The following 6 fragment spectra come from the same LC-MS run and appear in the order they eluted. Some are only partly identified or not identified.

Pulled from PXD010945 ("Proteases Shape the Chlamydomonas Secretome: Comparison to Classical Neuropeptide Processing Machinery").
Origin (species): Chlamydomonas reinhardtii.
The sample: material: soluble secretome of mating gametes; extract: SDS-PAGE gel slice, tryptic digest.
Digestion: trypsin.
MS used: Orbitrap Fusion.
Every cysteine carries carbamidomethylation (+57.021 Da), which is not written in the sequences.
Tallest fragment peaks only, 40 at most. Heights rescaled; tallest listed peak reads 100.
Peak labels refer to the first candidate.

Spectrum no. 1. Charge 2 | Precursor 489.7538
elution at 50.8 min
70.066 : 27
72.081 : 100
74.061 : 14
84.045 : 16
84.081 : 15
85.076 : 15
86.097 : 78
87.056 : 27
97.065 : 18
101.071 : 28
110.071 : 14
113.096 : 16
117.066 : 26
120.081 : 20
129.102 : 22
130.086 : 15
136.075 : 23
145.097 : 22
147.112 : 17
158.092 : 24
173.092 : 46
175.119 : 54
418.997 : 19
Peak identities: no ion series assigned
Leading candidate: none found

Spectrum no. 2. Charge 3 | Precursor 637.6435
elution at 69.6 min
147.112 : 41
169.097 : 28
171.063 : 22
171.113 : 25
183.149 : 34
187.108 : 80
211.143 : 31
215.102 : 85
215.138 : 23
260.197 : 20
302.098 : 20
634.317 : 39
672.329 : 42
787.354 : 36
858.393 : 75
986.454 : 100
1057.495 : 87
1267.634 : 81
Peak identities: no ion series assigned
Leading candidate: no peptide assigned

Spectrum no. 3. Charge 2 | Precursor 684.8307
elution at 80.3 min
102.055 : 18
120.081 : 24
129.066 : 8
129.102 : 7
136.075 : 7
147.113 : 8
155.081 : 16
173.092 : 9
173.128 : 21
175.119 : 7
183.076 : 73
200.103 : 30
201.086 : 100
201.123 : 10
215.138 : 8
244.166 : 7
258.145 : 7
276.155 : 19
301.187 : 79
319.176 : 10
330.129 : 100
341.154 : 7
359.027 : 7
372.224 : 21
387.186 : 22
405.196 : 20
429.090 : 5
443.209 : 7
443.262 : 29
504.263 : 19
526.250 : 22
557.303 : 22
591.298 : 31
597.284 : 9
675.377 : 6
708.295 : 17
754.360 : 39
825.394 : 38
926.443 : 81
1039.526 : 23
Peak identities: no ion series assigned
Leading candidate: not identified

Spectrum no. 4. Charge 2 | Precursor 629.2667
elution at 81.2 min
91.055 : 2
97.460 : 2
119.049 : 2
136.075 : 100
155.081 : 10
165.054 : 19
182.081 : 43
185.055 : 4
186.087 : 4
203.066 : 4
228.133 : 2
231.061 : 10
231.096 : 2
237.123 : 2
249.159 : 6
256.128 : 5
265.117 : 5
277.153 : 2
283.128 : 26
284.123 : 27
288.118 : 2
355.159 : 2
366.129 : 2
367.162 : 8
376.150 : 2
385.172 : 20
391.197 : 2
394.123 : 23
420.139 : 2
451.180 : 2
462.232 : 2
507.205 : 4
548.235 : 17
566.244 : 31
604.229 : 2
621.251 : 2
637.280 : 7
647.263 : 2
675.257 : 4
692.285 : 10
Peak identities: no ion series assigned
Leading candidate: not identified

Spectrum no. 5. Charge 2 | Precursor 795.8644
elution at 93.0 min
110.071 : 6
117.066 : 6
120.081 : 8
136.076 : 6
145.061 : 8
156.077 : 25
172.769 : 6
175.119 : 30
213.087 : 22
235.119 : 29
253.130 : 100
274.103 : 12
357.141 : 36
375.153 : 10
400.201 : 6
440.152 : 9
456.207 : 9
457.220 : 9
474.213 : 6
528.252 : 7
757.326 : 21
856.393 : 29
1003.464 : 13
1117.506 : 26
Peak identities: no ion series assigned
Leading candidate: not identified

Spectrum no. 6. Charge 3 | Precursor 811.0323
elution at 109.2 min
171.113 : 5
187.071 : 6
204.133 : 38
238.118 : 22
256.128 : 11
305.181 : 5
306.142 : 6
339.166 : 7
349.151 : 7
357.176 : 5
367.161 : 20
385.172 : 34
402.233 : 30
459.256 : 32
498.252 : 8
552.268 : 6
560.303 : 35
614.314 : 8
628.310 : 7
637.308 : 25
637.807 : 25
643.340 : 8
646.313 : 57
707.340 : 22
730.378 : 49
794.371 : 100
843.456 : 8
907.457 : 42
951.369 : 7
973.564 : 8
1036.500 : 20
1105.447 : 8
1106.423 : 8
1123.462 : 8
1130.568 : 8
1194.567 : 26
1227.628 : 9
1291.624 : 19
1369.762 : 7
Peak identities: no ion series assigned
Leading candidate: no reliable match